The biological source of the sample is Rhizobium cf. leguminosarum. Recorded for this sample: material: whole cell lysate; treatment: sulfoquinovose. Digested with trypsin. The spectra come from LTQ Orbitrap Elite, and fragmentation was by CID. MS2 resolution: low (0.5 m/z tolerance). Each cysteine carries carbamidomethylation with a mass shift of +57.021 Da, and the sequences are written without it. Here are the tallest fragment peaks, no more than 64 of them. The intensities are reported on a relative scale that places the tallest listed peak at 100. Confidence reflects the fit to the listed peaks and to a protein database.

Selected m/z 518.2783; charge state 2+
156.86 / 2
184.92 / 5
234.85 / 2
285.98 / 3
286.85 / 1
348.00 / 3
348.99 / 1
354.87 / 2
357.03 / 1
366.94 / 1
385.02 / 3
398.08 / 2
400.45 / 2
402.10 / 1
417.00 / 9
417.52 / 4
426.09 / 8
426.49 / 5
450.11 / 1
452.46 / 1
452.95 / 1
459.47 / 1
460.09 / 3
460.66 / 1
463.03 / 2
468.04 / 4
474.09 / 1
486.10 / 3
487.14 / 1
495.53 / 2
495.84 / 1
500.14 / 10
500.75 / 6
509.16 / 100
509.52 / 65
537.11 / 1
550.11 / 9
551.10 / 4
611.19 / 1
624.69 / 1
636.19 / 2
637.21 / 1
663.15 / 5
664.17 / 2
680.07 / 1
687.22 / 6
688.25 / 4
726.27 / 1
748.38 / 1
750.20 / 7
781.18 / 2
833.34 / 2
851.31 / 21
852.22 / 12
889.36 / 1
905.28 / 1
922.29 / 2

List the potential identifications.
* IATSISNAMK - near certain, 99%

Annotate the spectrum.
a2 156.86, b2 184.92, b3 285.98, y8-H2O++ 417.00, y8++ 426.09, y4 463.03, b5-H2O 468.04, b5 486.10, b5 13C 487.14, precursor-H2O++ 509.16, y5 550.11, y5 13C 551.10, y6 663.15, y6 13C 664.17, b7 687.22, b7 13C 688.25, y7 750.20, y8 851.31, y8 13C 852.22, y9 922.29

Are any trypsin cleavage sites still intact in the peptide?
No missed cleavages.